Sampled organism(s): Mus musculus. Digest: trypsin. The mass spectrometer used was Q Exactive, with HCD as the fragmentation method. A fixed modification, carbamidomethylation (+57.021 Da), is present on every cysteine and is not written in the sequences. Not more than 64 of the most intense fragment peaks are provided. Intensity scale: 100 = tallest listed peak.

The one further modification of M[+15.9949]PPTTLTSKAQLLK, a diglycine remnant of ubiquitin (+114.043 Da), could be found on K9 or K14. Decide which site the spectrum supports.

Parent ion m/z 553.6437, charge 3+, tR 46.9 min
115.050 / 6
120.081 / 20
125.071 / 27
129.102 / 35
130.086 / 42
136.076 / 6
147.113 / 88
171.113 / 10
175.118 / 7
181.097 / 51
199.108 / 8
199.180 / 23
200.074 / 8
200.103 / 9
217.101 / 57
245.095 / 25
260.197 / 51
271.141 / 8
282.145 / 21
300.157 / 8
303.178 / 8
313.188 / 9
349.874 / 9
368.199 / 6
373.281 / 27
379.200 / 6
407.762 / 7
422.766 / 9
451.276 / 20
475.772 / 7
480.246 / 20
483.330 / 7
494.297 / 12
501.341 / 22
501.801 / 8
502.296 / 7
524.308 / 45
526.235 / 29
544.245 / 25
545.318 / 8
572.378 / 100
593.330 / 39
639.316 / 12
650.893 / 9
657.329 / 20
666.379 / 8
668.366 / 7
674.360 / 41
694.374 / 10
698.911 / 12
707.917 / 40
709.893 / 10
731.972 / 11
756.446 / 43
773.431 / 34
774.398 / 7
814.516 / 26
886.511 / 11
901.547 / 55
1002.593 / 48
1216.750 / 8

K9 bears the modification, and the peptide is M[+15.9949]PPTTLTSK[+114.0429]AQLLK. A fit to y1 at 147.113, y2 at 260.197 and y5 at 572.378 is obtained with K9 and not with K14.

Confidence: very high
Annotation: y1-H2O = 129.102 | y1-NH3 = 130.086 | y1 = 147.113 | int. PT-CO = 171.113 | b2-CH4SO = 181.097 | int. PT = 199.108 | int. AQ = 200.103 | a2 = 217.101 | b2 = 245.095 | y2 = 260.197 | int. PTT-H2O = 282.145 | int. PTT = 300.157 | int. AQL = 313.188 | y3 = 373.281 | b4-CH4SO = 379.200 | y6++ = 407.762 | y7++ = 451.276 | b5-CH4SO = 480.246 | y4-H2O = 483.330 | y4 = 501.341 | y8++ = 501.801 | b5-H2O = 526.235 | b5 = 544.245 | y5 = 572.378 | b6-CH4SO = 593.330 | b6-H2O = 639.316 | b6 = 657.329 | b7-CH4SO = 694.374 | y12-H2O++ = 698.911 | y12++ = 707.917 | y13++ = 756.446 | y6 = 814.516 | y7 = 901.547 | y8 = 1002.593